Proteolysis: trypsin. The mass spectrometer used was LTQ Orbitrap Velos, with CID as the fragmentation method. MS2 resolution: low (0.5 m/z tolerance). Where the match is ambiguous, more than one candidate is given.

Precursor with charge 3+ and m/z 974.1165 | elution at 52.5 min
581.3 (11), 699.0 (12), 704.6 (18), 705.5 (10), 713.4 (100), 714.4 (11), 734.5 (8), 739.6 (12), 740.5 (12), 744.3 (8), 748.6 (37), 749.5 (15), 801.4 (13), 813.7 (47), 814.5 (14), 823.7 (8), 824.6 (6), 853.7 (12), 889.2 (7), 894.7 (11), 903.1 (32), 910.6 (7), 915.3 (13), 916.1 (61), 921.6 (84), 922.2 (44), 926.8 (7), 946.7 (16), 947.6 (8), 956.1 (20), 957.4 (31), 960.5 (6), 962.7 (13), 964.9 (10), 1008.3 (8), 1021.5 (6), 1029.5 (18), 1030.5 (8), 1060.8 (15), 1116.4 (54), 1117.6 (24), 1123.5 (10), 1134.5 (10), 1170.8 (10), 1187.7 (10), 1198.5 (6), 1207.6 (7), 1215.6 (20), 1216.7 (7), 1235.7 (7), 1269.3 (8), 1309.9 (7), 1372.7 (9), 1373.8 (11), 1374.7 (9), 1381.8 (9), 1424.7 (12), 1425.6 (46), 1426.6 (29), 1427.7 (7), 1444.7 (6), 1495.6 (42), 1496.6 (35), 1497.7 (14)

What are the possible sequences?
ASPQYEDDYKNIAPLVSNNGYDYQR - very strong

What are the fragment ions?
y4	581.3
y5	744.3
y6	801.4
y7	915.3
y8	1029.5
y9	1116.4
y10	1215.6
y12	1425.6
y12++	713.4
y19++	1123.5
y20++	1187.7
y21++	1269.3
y23++	1381.8
y23+++	921.6
b12	1424.7
b13	1495.6
b16++	903.1
b17++	946.7
b19++	1060.8
b21++	1170.8
b24++	1373.8
y10-NH3	1198.5
y23-H2O++	1372.7
b13++ or y13++	748.6
b15++ or y15-H2O++	853.7
y8 isotope	1030.5
y9 isotope	1117.6
y10 isotope	1216.7
y12 isotope	1426.6

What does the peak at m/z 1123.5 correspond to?
The peak at m/z 1123.5 belongs to y19++, i.e. the last 19 residues (DDYKNIAPLVSNNGYDYQR), charge 2+.

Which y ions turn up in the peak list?
y4, y5, y6, y7, y8, y9, y10, y12, y19, y20, y21 and y23.

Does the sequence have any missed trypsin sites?
1, on the C-terminal side of K10.